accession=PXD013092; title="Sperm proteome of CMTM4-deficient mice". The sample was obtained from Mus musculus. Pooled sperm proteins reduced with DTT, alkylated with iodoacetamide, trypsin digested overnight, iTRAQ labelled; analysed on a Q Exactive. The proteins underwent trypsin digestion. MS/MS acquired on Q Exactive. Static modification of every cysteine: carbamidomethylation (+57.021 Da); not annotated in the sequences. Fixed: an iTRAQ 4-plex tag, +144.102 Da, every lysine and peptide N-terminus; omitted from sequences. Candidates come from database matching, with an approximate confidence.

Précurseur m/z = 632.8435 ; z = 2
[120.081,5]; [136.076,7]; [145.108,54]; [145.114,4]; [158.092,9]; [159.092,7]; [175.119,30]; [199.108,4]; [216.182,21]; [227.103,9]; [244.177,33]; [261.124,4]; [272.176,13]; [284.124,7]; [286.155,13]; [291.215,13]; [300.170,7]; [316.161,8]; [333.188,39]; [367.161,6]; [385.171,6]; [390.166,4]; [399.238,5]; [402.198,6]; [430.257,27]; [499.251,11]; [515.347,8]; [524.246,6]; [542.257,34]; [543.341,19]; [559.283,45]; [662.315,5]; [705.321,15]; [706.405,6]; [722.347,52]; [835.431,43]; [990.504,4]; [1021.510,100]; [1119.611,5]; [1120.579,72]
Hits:
- VWIYPEGTR: 0.99
Mods: only the fixed ones
Calculated mass: 1263.6734 Da
Precursor error: -0.7 ppm
Explained intensity: 80%
Bonds covered: 6 of 8
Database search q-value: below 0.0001
Protein: 1-acyl-sn-glycerol-3-phosphate acyltransferase beta (Agpat2, Q8K3K7)
Species: Mus musculus
Neutral mass: 1263.672 Da
Order taken from the database: P5-E6, G7-T8
Labelled peaks:
[120.081,5] [n/a]; [136.076,7] [imm. Y]; [145.108,54] [cleaved tag]; [145.114,4] [n/a]; [158.092,9] [y1-NH3]; [159.092,7] [imm. W]; [175.119,30] [y1]; [199.108,4] [PE-CO internal]; [216.182,21] [a1]; [227.103,9] [PE internal]; [244.177,33] [b1]; [261.124,4] [YP internal]; [272.176,13] [WI-CO internal]; [284.124,7] [PEG internal]; [286.155,13] [n/a]; [291.215,13] [n/a]; [300.170,7] [WI internal]; [316.161,8] [y3-NH3]; [333.188,39] [y3]; [367.161,6] [n/a]; [385.171,6] [PEGT internal]; [390.166,4] [YPE internal]; [399.238,5] [n/a]; [402.198,6] [n/a]; [430.257,27] [b2]; [499.251,11] [n/a]; [515.347,8] [a3]; [524.246,6] [n/a]; [542.257,34] [y5-NH3]; [543.341,19] [b3]; [559.283,45] [y5]; [662.315,5] [n/a]; [705.321,15] [y6-NH3]; [706.405,6] [b4]; [722.347,52] [y6]; [835.431,43] [y7]; [990.504,4] [n/a]; [1021.510,100] [y8]; [1119.611,5] [n/a]; [1120.579,72] [n/a]